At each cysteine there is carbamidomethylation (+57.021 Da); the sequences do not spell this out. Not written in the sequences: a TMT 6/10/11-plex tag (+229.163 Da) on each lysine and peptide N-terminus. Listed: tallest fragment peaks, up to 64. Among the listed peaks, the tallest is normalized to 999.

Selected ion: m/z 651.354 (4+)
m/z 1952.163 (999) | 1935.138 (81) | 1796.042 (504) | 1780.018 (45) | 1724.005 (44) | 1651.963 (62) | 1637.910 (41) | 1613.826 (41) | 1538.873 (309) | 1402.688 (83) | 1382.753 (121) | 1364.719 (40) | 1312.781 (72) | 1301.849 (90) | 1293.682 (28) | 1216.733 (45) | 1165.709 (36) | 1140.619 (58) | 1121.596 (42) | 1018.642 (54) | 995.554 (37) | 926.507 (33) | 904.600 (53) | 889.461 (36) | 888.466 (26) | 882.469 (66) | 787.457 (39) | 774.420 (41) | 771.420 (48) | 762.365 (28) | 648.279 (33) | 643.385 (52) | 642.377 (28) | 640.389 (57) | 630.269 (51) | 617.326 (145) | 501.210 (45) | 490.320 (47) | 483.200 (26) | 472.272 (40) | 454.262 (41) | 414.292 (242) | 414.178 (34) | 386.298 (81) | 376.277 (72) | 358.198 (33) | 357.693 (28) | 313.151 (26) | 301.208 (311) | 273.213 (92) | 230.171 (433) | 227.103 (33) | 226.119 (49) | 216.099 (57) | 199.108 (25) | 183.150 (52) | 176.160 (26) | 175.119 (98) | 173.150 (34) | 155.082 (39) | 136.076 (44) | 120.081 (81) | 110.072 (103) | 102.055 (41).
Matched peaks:
175.119	y1
926.507	y10
454.262	b2
617.326	b3
357.693	b4++
882.469	b6
995.554	b7
1293.682	b11
1364.719	b12
1121.596	b9-H2O
102.055	imm(E)
110.072	imm(H)
136.076	imm(Y)
230.171	tag ion
Matches:
1. HSYPPALGSPGALAGAGVGAAGPLER (90%)
Mods: only the fixed ones
Monoisotopic mass: 2601.3866 Da
Bond coverage: 9 of 25
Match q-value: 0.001
Taxon: Homo sapiens
Measured neutral mass: 2601.387 Da

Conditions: In terms of species, the sample is from Homo sapiens. Conditions of this sample: strain: iPSC line with NKX2-1 GFP and SFTPC tdTomato reporters; material: iPSC-derived alveolar epithelial type 2 cells; genotype: doxycycline-inducible KRAS G12D in AAVS1; extract: whole proteome; tmt mix: doxycycline vs vehicle. Protease for the digest: trypsin. The peptides were measured on Q Exactive HF-X. Fragment m/z values are singly charged equivalents where a charge could be assigned, and as recorded otherwise.